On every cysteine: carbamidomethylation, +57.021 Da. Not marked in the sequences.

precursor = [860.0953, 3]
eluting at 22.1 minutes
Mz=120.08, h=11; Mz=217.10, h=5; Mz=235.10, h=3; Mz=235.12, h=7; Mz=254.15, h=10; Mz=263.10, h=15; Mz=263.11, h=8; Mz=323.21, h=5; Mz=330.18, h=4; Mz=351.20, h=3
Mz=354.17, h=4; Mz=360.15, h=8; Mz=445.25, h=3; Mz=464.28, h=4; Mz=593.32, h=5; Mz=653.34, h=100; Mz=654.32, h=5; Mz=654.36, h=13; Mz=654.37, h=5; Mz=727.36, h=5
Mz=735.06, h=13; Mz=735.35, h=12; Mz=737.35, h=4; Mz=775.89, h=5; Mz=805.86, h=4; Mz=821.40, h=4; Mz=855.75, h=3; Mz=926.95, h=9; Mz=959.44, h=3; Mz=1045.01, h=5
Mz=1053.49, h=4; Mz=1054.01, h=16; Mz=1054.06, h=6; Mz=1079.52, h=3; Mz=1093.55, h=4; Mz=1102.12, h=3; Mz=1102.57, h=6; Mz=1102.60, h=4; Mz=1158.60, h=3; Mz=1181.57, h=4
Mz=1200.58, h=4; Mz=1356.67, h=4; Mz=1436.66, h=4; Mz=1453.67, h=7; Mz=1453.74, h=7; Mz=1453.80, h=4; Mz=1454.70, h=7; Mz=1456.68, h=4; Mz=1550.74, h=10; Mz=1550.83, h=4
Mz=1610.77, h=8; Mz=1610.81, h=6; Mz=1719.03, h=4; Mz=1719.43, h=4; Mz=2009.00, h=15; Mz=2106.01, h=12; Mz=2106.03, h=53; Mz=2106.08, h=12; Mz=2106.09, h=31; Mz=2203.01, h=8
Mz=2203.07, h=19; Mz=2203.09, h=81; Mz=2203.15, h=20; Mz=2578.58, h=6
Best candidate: FDLPPGVLEHFETATRDPSFFR - 0.90
Modifications: none; Monoisotopic mass: 2577.2652 Da; Share of listed intensity explained: 49%; Backbone bonds with an ion: 8 of 21; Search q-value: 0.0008; Precursor neutral mass: 2577.264 Da
Annotation:
imm(F)	120.08
int(PGV)	254.15
b(2)+	263.10
int(PPGV)	351.20
int(PPGVL)	464.28
y(5)+	653.34
y(12)++	737.35
y(15)++	926.95
y(18)-NH3++	1045.01
y(9)-NH3+	1079.52
y(19)-NH3++	1093.55
y(20)++	1158.60
y(12)-NH3+	1456.68
y(13)+	1610.77
y(17)+	2009.00
y(18)+	2106.03
y(19)+	2203.09

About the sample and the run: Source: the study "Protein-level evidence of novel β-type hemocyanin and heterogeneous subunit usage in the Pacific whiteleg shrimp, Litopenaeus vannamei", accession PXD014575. The sample originates from Penaeus vannamei. Recorded for this sample: material: hemolymph. Protease used: trypsin. Spectra from TripleTOF 5600.